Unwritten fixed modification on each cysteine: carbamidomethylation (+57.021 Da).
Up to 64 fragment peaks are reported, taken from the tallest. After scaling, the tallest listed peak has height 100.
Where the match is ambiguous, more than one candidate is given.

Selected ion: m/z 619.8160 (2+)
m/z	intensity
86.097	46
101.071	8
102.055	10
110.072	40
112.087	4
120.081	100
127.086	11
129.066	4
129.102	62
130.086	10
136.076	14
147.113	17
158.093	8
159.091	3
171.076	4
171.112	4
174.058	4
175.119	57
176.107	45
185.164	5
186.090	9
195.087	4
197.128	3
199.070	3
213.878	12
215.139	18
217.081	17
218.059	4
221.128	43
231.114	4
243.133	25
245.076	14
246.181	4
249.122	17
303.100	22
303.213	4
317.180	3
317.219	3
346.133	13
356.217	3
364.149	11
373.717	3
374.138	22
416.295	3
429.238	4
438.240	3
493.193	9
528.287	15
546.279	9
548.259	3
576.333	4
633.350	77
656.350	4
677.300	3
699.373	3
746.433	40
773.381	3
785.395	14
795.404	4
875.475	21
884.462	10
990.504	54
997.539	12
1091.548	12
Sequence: FTDELGCIKR
Confidence: 99%
Precursor error: +4.0 ppm; Intensity explained: 62%; Protein match: Uncharacterized protein (DPMN_143675, A0A9D4GE57); Residues: 22-31; Order taken from the database: none
What each peak is: 175.12 = y1+, 303.21 = y2+, 416.30 = y3+, 576.33 = y4+, 633.35 = y5+, 317.18 = y5++, 746.43 = y6+, 373.72 = y6++, 875.48 = y7+, 438.24 = y7++, 990.50 = y8+, 1091.55 = y9+, 546.28 = y9++, 249.12 = b2+, 364.15 = b3+, 493.19 = b4+, 158.09 = y1-NH3+, 429.24 = y7-H2O++, 231.11 = b2-H2O+, 221.13 = a2+, 171.11 = int LG, 199.07 = int TD-H2O, 215.14 = int EL-CO, 217.08 = int TD, 218.06 = int GC, 243.13 = int EL, 245.08 = int DE, 86.10 = immonium L/I, 102.06 = immonium E, 112.09 = immonium R-NH3, 120.08 = immonium F

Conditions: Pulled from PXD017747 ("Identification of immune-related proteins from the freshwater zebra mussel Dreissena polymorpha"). Sample organism: Dreissena polymorpha. Proteolysis: trypsin. MS used: Q Exactive HF.